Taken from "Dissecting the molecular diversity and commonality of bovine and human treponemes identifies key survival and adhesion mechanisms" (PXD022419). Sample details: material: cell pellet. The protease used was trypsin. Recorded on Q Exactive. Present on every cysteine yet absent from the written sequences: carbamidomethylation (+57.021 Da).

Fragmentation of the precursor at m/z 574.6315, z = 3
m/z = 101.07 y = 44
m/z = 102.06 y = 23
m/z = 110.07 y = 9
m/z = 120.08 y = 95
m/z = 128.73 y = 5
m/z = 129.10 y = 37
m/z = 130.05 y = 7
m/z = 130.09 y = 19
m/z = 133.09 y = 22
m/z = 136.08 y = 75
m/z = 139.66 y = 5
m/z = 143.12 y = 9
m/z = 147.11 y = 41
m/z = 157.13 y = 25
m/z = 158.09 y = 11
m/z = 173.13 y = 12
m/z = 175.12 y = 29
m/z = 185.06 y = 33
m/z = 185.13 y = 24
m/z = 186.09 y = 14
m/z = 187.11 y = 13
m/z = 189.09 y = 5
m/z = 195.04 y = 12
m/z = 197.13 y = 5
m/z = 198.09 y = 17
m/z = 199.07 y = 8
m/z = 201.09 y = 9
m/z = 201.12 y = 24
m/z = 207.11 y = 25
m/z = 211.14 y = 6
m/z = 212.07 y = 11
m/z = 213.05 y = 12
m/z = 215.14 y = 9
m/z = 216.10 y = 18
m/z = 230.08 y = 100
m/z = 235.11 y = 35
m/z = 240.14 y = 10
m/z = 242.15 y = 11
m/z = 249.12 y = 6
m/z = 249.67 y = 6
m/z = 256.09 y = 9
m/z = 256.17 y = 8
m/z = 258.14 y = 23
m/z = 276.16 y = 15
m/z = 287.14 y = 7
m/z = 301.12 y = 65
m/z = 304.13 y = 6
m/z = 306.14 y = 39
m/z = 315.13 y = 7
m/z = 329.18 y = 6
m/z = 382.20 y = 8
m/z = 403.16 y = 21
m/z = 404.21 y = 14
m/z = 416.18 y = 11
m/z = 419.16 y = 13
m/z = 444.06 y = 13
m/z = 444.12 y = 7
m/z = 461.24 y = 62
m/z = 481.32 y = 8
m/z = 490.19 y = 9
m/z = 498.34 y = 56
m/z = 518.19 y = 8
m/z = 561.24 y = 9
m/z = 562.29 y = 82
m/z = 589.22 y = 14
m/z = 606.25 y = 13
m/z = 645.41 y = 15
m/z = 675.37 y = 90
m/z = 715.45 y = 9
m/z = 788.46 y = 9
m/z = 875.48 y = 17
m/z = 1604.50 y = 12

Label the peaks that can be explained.
b2 at 230.08 | y7 at 675.37 | y6 at 562.29 | Imm-Y at 136.08 | b3 at 301.12 | y5 at 461.24 | Imm-Q at 101.07 | y1 at 147.11 | internal-AYA at 306.14 | y1-H2O at 129.10 | internal-AY at 235.11 | internal-AY-CO at 207.11 | internal-AL-CO at 157.13 | internal-SI at 201.12 | internal-AL at 185.13 | y2-H2O at 258.14 | Imm-E at 102.06 | y1-NH3 at 130.09 | internal-QS at 216.10 | internal-QS-H2O at 198.09 | y9 at 875.48 | y2 at 276.16 | internal-NA at 186.09 | b6-NH3 at 589.22 | y4 at 404.21 | b6 at 606.25 | b2-NH3 at 213.05 | internal-SI-CO at 173.13 | b2-H2O at 212.07 | internal-LQ at 242.15 | internal-NA-CO at 158.09 | internal-LT at 215.14 | y8 at 788.46 | internal-AE at 201.09 | internal-AAL at 256.17 | b5-NH3 at 518.19 | internal-GGAE at 315.13 | internal-TGGA at 287.14 | y3-H2O at 329.18 | internal-LT-H2O at 197.13

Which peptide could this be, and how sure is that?
DNAYAALQSILTGGAEK
Confidence: high

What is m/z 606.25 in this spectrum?
The m/z 606.25 peak is b6, meaning the first 6 residues (DNAYAA), charge 1+.

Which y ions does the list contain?
y1, y2, y4, y5, y6, y7, y8 and y9.

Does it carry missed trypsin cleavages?
No, none.

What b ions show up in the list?
b2, b3 and b6.